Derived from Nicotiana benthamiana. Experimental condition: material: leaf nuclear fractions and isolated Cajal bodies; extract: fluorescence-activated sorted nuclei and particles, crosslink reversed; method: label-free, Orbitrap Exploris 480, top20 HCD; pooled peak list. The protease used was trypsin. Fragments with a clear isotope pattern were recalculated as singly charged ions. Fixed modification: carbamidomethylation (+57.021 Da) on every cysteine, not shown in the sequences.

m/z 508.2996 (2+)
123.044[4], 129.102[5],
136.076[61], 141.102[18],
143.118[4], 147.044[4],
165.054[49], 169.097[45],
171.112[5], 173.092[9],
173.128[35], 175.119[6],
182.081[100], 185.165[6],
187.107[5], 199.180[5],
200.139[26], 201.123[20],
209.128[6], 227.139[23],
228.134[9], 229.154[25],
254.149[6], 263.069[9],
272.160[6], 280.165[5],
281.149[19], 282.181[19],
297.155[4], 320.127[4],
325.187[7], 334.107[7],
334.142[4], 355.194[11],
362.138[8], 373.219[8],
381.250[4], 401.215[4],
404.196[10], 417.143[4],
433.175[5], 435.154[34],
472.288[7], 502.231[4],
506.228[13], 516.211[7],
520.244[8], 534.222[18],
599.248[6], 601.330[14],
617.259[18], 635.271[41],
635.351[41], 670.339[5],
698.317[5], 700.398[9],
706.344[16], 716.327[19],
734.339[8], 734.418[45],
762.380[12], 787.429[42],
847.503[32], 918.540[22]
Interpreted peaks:
175.119 → y1 +R
373.219 → y3 +PT
472.288 → y4 +V
635.351 → y5 +Y
734.418 → y6 +V
847.503 → y7 +I
918.540 → y8 +A
169.097 → b2 +PA
282.181 → b3 +I
381.250 → b4 +V
228.134 → y4-17^2
141.102 → a2
136.076 → imm. Y
Match: PAIVYVPTR, probability 0.99
Modified residues: none
Formula: C48H78N12O12
Precursor error: -1.5 ppm
Matched intensity: 31%
Bond coverage: 7 of 8
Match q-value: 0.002
Measured neutral mass: 1014.585 Da
Residues whose order the peaks leave open: P7-T8